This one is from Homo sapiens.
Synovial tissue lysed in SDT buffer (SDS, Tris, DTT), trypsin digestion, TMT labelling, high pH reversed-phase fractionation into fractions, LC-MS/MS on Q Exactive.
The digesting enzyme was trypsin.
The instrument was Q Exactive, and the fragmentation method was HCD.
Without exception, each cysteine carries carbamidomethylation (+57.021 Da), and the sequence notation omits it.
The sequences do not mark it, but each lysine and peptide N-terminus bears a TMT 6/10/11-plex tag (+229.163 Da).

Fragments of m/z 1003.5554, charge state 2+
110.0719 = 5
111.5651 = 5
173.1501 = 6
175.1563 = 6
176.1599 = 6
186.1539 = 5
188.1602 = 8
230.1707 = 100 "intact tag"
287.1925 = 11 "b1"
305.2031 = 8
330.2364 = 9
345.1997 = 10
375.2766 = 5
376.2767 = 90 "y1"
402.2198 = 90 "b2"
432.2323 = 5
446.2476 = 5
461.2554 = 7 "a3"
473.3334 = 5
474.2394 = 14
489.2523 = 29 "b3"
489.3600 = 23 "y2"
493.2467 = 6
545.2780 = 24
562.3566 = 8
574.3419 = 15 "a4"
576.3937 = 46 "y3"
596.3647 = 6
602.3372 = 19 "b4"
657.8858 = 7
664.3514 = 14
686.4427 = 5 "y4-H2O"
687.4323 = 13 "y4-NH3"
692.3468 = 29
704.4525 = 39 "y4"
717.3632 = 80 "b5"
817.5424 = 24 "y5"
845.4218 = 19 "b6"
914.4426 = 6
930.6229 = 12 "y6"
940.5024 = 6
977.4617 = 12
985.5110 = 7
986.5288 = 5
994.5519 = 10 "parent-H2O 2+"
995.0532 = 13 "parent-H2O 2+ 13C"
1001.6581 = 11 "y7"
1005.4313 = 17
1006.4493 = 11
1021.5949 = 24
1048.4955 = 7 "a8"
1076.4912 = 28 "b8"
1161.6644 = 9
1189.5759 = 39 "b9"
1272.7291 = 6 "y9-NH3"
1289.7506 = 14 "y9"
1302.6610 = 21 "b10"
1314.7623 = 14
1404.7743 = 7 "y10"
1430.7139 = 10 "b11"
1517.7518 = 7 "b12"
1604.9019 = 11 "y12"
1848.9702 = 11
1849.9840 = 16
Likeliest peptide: GDSIDQCALIQSIK [confident]
Modifications: only the fixed ones
Calculated monoisotopic mass: 2005.0920 Da
Precursor error: +2.1 ppm
Backbone bonds with an ion: 13 of 13
Protein: Collagen alpha-3(VI) chain (COL6A3, P12111)
Taxon: Homo sapiens
Neutral mass: 2005.096 Da
Stretches of unproven order: none